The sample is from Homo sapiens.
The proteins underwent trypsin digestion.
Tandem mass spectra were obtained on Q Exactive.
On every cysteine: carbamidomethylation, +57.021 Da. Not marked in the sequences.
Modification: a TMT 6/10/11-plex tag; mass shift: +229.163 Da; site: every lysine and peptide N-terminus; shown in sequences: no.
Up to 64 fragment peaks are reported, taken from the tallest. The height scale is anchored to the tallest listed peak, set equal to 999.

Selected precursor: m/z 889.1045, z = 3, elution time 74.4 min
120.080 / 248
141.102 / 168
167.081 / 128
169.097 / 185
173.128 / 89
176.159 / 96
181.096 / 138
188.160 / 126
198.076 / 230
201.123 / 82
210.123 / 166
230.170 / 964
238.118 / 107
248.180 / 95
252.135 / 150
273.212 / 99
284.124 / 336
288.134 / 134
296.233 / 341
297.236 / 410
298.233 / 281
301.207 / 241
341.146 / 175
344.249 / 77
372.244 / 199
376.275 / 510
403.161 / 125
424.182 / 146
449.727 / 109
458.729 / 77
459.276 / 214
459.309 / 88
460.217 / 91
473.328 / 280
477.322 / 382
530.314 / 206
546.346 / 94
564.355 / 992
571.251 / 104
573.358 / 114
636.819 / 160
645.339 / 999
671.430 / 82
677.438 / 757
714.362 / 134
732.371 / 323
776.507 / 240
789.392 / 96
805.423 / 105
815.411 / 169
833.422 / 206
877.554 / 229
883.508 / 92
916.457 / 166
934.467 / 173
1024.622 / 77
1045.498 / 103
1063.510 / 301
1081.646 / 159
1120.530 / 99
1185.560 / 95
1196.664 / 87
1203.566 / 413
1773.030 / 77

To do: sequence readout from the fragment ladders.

Taking the precursor at m/z 889.1045 with its charge of 3+, we get a neutral mass of 2664.292 Da.

y-ion ladder, read starting at the C-terminus, from H2O plus a proton (19.018):
y1 376.275: +357.257 = K(+229.16)
y2 477.322: +101.047 = T
y3 564.355: +87.033 = S
y4 677.438: +113.083 = L/I
y5 776.507: +99.069 = V
y6 877.554: +101.047 = T
y7 1024.622: +147.068 = F
y8 1081.646: +57.024 = G
y9 1196.664: +115.018 = D
Whole peptide (MH+) minus the last y ion: 1468.63 = an unassigned stretch

b ions: N-terminus first, starting mass one proton (1.007):
b1 301.207: +300.200 = A with the terminal +229.16
b2 372.244: +71.037 = A
b3 459.276: +87.032 = S
b4 530.314: +71.038 = A
b5 645.339: +115.025 = D
b6 732.371: +87.032 = S
b7 833.422: +101.051 = T
b8 934.467: +101.045 = T
b9 1063.510: +129.043 = E
b10 1120.530: +57.020 = G

Given the precursor mass, the b ion at 1120.530 and the y ion at 1196.664 break bonds that are 349.11 apart: an unassigned stretch

What the steps support is AASADSTTEG<349.11>DGFTVLSTK; they leave the rest open. Mass does not tell L from I, so L stands for either.

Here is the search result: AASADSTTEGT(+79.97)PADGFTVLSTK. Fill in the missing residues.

T(+79.97)PA accounts for the 349.11 gap (calc. 349.104).
The whole peptide comes to 2664.294 Da, against 2664.292 measured.

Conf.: 99%
Labelled peaks:
376.275 y1 +K
477.322 y2 +T
564.355 y3 +S
677.438 y4 +L
776.507 y5 +V
877.554 y6 +T
1024.622 y7 +F
1081.646 y8 +G
1196.664 y9 +D
301.207 b1 +A
372.244 b2 +A
459.276 b3 +S
530.314 b4 +A
645.339 b5 +D
732.371 b6 +S
833.422 b7 +T
934.467 b8 +T
1063.510 b9 +E
1120.530 b10 +G
459.309 y2-18
546.346 y3-18
714.362 b6-18
815.411 b7-18
916.457 b8-18
1045.498 b9-18
1203.566 b11-98
273.212 a1
344.249 a2
805.423 a7
141.102 int. PA-28
169.097 int. PA
173.128 int. TV-28
201.123 int. TV
284.124 int. PAD
341.146 int. PADG
120.080 immonium F
230.170 intact tag